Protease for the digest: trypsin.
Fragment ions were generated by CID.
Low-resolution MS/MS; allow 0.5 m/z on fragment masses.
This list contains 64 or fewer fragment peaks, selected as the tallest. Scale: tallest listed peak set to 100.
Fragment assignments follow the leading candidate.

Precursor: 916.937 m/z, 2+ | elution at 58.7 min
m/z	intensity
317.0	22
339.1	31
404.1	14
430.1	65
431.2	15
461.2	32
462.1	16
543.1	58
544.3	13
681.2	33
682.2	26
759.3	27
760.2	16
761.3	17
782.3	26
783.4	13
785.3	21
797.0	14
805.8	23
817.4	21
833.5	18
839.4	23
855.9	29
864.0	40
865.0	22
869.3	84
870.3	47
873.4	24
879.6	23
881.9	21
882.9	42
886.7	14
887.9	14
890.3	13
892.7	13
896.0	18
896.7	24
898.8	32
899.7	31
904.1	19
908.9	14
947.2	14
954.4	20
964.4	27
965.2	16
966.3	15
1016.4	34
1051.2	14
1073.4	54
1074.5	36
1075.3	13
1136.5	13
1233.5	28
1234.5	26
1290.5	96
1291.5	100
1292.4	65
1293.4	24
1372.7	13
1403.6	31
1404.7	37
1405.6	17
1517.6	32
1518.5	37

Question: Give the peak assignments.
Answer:
m/z 1290.5: y13
m/z 869.3: y9
m/z 430.1: b3
m/z 543.1: b4
m/z 1073.4: y11
m/z 870.3: y9 isotope
m/z 1074.5: y11 isotope
m/z 1016.4: y10
m/z 681.2: y7
m/z 461.2: y5
m/z 1403.6: y14
m/z 1233.5: y12
m/z 964.4: b8
m/z 1234.5: y12 isotope
m/z 782.3: y8
m/z 317.0: b2 or y3
m/z 965.2: b8 isotope
m/z 760.2: b6
m/z 431.2: b3 isotope
m/z 404.1: y4
m/z 1051.2: b9
m/z 783.4: y8 isotope

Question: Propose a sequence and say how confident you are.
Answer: [+57.0215]-VC[+57.0215]LIGC[+57.0215]GFSTGYGSAVK, high, 90%

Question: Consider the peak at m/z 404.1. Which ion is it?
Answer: Peak at m/z 404.1, assigned y4: the last 4 residues (SAVK), charge 1+.

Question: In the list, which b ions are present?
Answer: b3, b4, b6, b8 and b9.

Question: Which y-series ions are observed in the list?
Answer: y4, y5, y7, y8, y9, y10, y11, y12, y13 and y14.